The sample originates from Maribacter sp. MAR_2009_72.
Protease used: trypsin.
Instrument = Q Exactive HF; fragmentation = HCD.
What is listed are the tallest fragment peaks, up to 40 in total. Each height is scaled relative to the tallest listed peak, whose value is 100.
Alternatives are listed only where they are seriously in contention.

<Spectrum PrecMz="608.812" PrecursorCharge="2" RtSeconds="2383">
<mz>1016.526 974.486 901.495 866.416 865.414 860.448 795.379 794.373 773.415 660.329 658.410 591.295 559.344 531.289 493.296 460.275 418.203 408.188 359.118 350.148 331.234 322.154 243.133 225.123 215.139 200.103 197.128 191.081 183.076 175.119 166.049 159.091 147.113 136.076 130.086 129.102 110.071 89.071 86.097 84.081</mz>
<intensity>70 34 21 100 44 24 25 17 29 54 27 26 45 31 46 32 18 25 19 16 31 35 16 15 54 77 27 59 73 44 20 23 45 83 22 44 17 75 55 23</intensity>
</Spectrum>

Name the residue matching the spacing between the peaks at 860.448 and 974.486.
The spacing of 114.038 matches asparagine (N), whose residue mass is 114.043.

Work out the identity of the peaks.
86.097	L/I immonium
175.119	y1
215.139	a2
225.123	b2-H2O
243.133	b2
322.154	y5-NH3++
418.203	y3
531.289	y4
660.329	y5
773.415	y6
860.448	y7
974.486	y8

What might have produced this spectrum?
ELNSLEINER
Reliability: very strong, 99%
Close rivals: none close